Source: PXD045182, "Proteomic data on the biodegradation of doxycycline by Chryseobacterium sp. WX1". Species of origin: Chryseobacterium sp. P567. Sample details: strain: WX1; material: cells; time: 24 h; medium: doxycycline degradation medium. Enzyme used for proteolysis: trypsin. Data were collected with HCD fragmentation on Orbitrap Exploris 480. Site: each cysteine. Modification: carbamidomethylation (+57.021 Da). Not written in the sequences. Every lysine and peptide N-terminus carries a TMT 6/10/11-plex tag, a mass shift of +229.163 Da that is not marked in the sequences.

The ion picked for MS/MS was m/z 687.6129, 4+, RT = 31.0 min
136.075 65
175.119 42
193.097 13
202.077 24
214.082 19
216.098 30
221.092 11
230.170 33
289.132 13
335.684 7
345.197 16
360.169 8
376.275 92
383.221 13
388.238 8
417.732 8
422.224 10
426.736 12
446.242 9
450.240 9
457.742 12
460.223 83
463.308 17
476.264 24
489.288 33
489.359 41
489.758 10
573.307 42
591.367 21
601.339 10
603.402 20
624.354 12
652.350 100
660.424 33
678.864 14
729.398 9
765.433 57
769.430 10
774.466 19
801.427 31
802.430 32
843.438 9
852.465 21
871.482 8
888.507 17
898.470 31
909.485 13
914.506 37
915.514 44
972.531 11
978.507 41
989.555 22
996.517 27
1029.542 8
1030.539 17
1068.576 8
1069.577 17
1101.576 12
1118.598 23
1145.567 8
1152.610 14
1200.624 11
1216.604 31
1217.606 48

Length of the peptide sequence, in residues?
The peptide is 22 residues long.

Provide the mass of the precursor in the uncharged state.
2746.422 Da [(m/z − 1.00728) × 4].

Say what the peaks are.
376.275	y1
489.359	y2
603.402	y3
660.424	y4
774.466	y5
888.507	y6
989.555	y7
1118.598	y8
388.238	b2
489.288	b3
652.350	b4
765.433	b5
852.465	b6
909.485	b7
996.517	b8
1152.610	b10
871.482	y6-17
972.531	y7-17
1101.576	y8-17
978.507	b8-18
624.354	a4
193.097	int(GY-28)
216.098	int(SQ)
221.092	int(GY)
136.075	imm Y
230.170	tag ion

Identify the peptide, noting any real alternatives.
GTTYLSGSVGYSQVETNNGNLK, very high
Apparently also in the isolation window: DDIPVEVAMR (2+, m/z 687.37): y1 175.119, b2 460.223, y4 476.264, b3 573.307, b5 769.430, y7 801.427, b6 898.470, y8 914.506, y9 1029.542, b8 1068.576